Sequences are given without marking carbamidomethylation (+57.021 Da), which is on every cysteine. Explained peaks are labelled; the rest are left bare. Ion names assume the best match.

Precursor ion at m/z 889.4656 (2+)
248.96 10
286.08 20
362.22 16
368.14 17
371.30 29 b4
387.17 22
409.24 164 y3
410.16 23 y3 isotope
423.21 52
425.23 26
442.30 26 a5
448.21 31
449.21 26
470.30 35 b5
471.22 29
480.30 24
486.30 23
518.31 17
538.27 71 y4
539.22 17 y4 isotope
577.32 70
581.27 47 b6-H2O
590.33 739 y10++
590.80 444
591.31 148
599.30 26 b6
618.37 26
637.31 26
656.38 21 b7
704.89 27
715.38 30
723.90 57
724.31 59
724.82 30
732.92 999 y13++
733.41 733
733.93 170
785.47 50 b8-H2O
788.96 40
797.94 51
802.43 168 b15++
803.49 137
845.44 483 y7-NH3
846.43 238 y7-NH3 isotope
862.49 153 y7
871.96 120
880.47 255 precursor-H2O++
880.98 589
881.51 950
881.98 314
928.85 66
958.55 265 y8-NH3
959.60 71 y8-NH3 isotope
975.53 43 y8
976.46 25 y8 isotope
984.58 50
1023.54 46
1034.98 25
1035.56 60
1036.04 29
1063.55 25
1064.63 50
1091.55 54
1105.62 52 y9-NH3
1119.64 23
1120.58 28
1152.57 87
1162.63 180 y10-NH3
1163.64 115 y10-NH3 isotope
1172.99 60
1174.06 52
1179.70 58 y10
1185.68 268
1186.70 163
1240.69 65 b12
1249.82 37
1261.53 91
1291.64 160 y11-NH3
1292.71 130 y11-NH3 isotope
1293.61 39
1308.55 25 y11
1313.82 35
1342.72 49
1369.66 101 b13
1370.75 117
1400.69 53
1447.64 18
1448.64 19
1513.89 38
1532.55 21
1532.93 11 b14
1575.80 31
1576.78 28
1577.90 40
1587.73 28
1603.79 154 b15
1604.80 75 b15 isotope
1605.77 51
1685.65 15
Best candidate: LAEGVEGFLPAREYAR (confidence 99%)
Mods: none
Chemical formula: C80H124N22O24
Precursor error: +0.4 ppm
Bond coverage: 11 of 15
Protein match: 30S ribosomal protein S1 (BAE27_06585, A0A1E7YN56)
Location: 479-494
Taxon: Acidithiobacillus caldus
Residues whose order the peaks leave open: L1-E3, P10-R12

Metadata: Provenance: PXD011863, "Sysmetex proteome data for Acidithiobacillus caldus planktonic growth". The sample derives from Acidithiobacillus caldus. The digesting enzyme was trypsin. Note that the instrument was LTQ Orbitrap Elite. Low-resolution MS/MS; allow 0.5 m/z on fragment masses.